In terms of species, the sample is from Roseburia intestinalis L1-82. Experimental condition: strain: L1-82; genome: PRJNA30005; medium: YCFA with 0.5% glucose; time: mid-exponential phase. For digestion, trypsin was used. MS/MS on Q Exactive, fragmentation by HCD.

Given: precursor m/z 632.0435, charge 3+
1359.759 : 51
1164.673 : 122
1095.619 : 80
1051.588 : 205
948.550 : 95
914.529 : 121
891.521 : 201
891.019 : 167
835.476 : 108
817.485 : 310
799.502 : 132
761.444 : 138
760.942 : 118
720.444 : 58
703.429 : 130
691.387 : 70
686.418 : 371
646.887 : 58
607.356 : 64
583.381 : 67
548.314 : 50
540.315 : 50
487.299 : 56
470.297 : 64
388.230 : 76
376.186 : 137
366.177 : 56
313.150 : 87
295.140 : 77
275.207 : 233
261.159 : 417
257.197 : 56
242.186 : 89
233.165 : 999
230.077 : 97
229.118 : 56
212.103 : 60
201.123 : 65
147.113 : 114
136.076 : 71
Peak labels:
mz,ion
147.113,y1
201.123,int TV
212.103,int PN
229.118,int LD
233.165,a2
242.186,int LK
257.197,y2-18
261.159,b2
275.207,y2
295.140,int PNT-18
313.150,int PNT
366.177,int LHD
376.186,int FLD
470.297,int LDLK
540.315,int PNTVK
548.314,b9^2
646.887,y11^2
686.418,y6
703.429,y12^2
799.502,y7
817.485,y14^2
891.019,y15^2
891.521,y15^2 isotope
914.529,y8
1051.588,y9
1095.619,b9
1164.673,y10
Potential peptides:
1. IFLDLKLHDIPNTVKK	high
Modified residues: none; Elemental formula: C89H148N22O23; Backbone bonds with an ion: 11 of 15; Protein: Orotidine 5'-phosphate decarboxylase (pyrF, C7GD17); Location: 56-71; Neutral mass: 1893.109 Da